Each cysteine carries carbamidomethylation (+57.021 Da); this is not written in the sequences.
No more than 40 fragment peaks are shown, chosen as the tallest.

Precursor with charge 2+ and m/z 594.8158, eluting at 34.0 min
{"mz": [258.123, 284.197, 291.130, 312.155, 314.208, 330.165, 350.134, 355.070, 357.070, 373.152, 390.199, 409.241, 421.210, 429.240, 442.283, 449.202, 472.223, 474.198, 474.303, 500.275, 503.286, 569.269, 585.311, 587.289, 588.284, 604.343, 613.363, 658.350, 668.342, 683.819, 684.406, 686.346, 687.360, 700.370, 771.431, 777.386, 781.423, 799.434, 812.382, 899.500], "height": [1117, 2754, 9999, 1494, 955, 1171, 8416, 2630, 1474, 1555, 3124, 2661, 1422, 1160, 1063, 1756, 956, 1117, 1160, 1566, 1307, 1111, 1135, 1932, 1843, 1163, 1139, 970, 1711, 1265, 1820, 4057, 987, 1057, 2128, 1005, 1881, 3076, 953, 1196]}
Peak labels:
291.130,y3
390.199,y4
503.286,y5
284.197,b3
585.311,b5
686.346,b6
799.434,b7
668.342,b6-H2O
781.423,b7-H2O
312.155,int(DTL-H2O)
314.208,int(TLV)
330.165,int(DTL)
373.152,int(AWD)
474.198,int(AWDT)
Likeliest peptide: LVAWDTLVSGQ (99%)
Mods: none | Chemical formula: C54H85N13O17 | Monoisotopic mass: 1187.6186 Da | Mass error: -1.3 ppm | Explained intensity: 45% | Protein: Acetyl-coenzyme A synthetase (acsA, Q1D984) | Residues: 247-257 | Species: Myxococcus xanthus | Precursor neutral mass: 1187.617 Da

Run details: Species: Myxococcus xanthus DK 1622. The sample was digested using trypsin. Fragmentation by HCD; spectra measured on Orbitrap Exploris 480.